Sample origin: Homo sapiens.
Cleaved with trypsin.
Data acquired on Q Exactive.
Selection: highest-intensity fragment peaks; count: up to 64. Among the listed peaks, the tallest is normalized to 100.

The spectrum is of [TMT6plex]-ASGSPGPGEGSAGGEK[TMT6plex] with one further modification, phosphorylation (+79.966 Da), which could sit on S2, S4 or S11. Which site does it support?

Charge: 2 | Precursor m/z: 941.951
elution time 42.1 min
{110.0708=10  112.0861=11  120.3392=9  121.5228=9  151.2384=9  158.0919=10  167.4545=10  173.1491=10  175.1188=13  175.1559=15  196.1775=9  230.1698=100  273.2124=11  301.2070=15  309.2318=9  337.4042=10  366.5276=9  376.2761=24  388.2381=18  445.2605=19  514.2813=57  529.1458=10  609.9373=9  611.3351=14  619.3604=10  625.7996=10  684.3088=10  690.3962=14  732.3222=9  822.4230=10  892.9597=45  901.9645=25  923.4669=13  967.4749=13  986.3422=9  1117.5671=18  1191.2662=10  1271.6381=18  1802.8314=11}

Take b2 at 388.2381 and b3 at 445.2605: this evidence fits S4 and not S2. The observation of y10 at 1117.5671 and y12 at 1271.6381 is consistent with S4 and inconsistent with S11. Site = S4; peptide = [TMT6plex]-ASGS[Phospho]PGPGEGSAGGEK[TMT6plex].

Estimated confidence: very strong, 99%
What each peak is:
tag ion: 230.1698
a1: 273.2124
b1: 301.2070
y1: 376.2761
b2: 388.2381
b3: 445.2605
b4-H3PO4: 514.2813
b5-H3PO4: 611.3351
y4: 619.3604
y5: 690.3962
b8-H3PO4: 822.4230
parent-H3PO4++: 892.9597
y10: 1117.5671
y12: 1271.6381